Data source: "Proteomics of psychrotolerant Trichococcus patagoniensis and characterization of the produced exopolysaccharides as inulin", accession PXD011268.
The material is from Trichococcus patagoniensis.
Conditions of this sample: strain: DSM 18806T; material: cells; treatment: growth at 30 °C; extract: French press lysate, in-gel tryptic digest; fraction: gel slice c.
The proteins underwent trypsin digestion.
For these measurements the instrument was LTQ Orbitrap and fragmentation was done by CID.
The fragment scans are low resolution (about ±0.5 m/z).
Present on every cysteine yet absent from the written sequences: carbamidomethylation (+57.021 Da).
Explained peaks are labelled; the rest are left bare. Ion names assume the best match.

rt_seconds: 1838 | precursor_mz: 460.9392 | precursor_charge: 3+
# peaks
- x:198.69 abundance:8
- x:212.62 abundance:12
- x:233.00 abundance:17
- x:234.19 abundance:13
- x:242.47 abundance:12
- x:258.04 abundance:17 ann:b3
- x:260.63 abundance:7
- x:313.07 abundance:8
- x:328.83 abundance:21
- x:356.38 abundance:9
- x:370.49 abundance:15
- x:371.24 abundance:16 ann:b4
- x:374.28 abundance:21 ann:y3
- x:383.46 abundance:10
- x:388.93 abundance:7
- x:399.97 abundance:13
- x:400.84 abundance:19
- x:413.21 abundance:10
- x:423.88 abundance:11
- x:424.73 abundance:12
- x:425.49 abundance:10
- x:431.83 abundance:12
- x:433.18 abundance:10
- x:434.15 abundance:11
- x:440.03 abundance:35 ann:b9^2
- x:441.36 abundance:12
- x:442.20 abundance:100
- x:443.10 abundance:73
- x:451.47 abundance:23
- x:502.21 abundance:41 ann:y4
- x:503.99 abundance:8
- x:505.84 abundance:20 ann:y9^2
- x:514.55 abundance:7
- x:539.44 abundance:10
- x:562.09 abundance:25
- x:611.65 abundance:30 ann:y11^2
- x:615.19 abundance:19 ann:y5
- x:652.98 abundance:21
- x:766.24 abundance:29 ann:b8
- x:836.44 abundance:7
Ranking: {"SAVLPANIIQAQR": "99%"}
Chemical formula: C60H105N19O18 | Calculated mass: 1379.7885 Da | Precursor neutral mass: 1379.796 Da | Order not fixed by the main ion series: S1-A2, P5-I8, A11-R13